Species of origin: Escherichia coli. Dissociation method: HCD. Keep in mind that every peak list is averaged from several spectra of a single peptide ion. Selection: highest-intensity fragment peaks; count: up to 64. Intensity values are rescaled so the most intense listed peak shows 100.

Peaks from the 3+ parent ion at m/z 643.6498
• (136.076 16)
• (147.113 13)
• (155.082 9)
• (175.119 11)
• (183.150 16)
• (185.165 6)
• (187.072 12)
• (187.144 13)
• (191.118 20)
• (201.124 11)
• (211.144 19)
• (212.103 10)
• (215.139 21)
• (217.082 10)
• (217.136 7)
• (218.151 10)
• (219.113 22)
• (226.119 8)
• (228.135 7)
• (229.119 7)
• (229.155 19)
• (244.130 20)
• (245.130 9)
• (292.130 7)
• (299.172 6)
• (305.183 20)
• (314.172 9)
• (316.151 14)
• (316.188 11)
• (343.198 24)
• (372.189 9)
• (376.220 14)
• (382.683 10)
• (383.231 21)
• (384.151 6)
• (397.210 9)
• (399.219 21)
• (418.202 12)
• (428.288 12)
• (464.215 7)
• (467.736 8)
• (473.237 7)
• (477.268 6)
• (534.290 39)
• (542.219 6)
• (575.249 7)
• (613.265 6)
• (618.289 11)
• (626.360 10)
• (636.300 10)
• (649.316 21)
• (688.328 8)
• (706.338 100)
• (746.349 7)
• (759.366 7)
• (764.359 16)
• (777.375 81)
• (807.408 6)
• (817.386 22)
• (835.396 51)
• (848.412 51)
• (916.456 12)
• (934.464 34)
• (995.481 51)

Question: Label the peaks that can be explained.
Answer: imm(Y) 136.08 | y1 147.11 | int FA-CO 191.12 | y2-NH3 201.12 | y2 218.15 | int FA 219.11 | b3-H2O 226.12 | int VQ 228.14 | b3 244.13 | int YQ 292.13 | int QAV 299.17 | y3 305.18 | b4 372.19 | y4 376.22 | int TYQA 464.22 | b5 473.24 | y5 477.27 | y6 534.29 | b6-H2O 618.29 | b6 636.30 | y7 649.32 | y8-H2O 688.33 | y8 706.34 | b7-H2O 746.35 | y9-H2O 759.37 | b7 764.36 | y9 777.38 | a8 807.41 | b8-H2O 817.39 | b8 835.40 | y10 848.41 | b9-H2O 916.46 | b9 934.46 | y11 995.48

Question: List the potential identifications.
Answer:
- SGVQTYQAVFAAGDGTASAK | near certain, 99%